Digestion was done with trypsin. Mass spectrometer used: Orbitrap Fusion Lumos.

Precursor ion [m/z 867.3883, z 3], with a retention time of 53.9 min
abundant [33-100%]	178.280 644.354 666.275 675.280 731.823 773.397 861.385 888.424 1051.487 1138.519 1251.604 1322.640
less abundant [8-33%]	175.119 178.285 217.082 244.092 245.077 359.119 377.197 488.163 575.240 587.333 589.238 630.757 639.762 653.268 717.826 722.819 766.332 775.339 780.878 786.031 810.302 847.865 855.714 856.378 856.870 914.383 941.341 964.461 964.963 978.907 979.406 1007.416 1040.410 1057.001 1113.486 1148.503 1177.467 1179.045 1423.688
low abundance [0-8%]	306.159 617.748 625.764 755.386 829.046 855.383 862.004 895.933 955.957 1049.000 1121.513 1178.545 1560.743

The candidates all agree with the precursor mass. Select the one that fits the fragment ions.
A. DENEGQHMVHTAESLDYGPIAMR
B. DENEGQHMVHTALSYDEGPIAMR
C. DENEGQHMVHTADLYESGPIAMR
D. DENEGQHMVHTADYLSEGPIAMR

DENEGQHMVHTALSYDEGPIAMR, candidate B. b and y ion matches: 27 for A, 35 for B, 27 for C and 29 for D.

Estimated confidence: 99%
Fragment ions: 175.12 y1, 217.08 a2, 244.09 internal-EN, 245.08 b2, 306.16 y2, 359.12 b3, 377.20 y3, 488.16 b4, 587.33 y5, 589.24 b10^2+, 630.76 b11-H2O^2+, 639.76 b11^2+, 644.35 y6, 666.28 b12-H2O^2+, 675.28 b12^2+, 722.82 b13-H2O^2+, 731.82 b13^2+, 755.39 y7-H2O, 766.33 b14-H2O^2+, 773.40 y7, 775.34 b14^2+, 780.88 y14^2+, 786.03 y21^3+, 810.30 b7, 829.05 y22^3+, 847.87 b15-H2O^2+, 856.87 b15^2+, 861.39 precursor-H2O^3+, 888.42 y8, 895.93 y16^2+, 914.38 b16^2+, 941.34 b8, 964.46 y17^2+, 964.96 y17^2+ isotope, 978.91 b17^2+, 979.41 b17^2+ isotope, 1007.42 b18^2+, 1040.41 b9, 1051.49 y9, 1057.00 y19^2+, 1121.51 y20^2+, 1138.52 y10, 1177.47 b10, 1178.55 y21^2+, 1179.05 y21^2+ isotope, 1251.60 y11, 1322.64 y12, 1423.69 y13, 1560.74 y14